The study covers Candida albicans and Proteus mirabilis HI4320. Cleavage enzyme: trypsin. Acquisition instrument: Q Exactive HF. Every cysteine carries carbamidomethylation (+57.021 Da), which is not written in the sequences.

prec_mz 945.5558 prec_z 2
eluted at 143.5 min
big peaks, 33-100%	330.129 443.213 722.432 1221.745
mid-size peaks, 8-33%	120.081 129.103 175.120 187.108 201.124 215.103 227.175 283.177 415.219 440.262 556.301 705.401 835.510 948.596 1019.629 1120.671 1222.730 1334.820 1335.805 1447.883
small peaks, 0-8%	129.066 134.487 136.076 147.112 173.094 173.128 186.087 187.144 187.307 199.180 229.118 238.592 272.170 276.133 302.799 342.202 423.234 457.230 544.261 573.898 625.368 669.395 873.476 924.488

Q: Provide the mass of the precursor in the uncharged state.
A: That works out to 1889.097 Da: (m/z − 1.00728) × 2.

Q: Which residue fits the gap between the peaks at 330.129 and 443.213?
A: That is a gap of 113.084, so it matches leucine or isoleucine (L/I) (residue mass 113.084).

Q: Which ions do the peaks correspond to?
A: 330.129 b3; 722.432 y7; 443.213 b4; 1221.745 y12; 1334.820 y13; 415.219 a4; 215.103 b2; 1019.629 y10; 440.262 y4; 201.124 internal DI-CO; 187.108 a2; 1120.671 y11; 556.301 b5; 835.510 y8; 948.596 y9; 283.177 internal PGK; 227.175 internal II; 1447.883 y14; 175.120 y1; 705.401 y7-NH3; 229.118 internal DI; 423.234 y4-NH3; 342.202 internal DII; 272.170 y2; 924.488 b9-H2O; 669.395 b6; 625.368 y6; 199.180 internal II-CO

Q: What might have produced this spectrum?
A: DVDIIITTALIPGKPAPR
Probability correct: 99%
Alternatives: none

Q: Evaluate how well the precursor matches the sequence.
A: Expected m/z 945.5566; deviation -0.8 ppm.

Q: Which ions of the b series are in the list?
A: b2, b3, b4, b5 and b6.

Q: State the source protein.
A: NAD(P) transhydrogenase subunit alpha (pntA, B4ETT0, Proteus mirabilis), residues 248 to 265.